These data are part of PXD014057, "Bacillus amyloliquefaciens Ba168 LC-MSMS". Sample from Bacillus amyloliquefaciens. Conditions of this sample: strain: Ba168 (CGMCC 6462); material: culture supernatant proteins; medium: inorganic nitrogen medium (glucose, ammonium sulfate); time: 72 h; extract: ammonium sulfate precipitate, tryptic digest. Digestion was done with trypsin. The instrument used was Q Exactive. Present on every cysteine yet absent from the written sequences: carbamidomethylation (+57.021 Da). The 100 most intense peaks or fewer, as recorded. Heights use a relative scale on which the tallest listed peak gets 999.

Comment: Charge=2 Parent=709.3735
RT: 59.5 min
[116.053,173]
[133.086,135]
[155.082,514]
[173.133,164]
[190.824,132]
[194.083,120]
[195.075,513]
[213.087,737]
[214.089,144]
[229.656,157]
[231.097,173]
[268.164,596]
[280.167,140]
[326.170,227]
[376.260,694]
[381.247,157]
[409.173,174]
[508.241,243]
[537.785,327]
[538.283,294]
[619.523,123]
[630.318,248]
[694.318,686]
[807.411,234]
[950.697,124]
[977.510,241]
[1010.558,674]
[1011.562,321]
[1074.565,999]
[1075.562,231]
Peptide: ETLPGLIWVM[Oxidation]DK, 0.99
Modified residues: oxidation on M10; Explained intensity: 74%; Bond coverage: 7 of 11; Source protein: Uncharacterized protein (Q70K07); Protein positions: 43-54; Organism: Bacillus amyloliquefaciens; Cleavage: one end was not made by the enzyme; Order not fixed by the main ion series: E1-T2, G5-L6, M10-K12
Peak labels: 409.173 -> y3, 508.241 -> y4, 694.318 -> y5, 807.411 -> y6, 977.510 -> y8, 1074.565 -> y9, 537.785 -> y9 2+, 231.097 -> b2, 630.318 -> y5-CH4SO, 1010.558 -> y9-CH4SO, 213.087 -> b2-H2O, 326.170 -> b3-H2O, 155.082 -> int. PG, 268.164 -> int. LPG, 381.247 -> int. LPGL, 214.089 -> b2-H2O iso1, 538.283 -> y9 2+ iso1, 1011.562 -> y9-CH4SO iso1, 1075.562 -> y9 iso1